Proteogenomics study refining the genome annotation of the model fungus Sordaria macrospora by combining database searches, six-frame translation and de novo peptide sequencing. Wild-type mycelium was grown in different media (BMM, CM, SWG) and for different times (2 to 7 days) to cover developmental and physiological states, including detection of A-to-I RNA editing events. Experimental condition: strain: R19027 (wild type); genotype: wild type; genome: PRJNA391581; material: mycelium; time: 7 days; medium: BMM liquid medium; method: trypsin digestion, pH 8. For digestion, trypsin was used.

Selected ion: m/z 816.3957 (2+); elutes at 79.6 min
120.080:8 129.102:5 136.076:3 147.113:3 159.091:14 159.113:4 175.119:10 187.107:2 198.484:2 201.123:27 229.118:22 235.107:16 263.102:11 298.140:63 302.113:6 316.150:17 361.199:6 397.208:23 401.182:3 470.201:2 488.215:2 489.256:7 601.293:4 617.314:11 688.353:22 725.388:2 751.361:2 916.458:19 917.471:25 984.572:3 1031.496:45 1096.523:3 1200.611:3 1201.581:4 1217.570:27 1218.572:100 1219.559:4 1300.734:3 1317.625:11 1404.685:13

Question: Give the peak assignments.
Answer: y1 at 175.119; y2 at 361.199; y3 at 489.256; y4 at 617.314; y5 at 688.353; y7 at 916.458; y8 at 1031.496; y9 at 1217.570; b2 at 229.118; b3 at 316.150; b5 at 601.293; b3-H2O at 298.140; b4-H2O at 397.208; a2 at 201.123; int(SV-CO) at 159.113; int(SV) at 187.107; int(WD) at 302.113; int(VWD) at 401.182; int(SVWD) at 488.215; imm(W) at 159.091

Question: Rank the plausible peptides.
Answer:
  DLSVWDVEAQQWR (very high)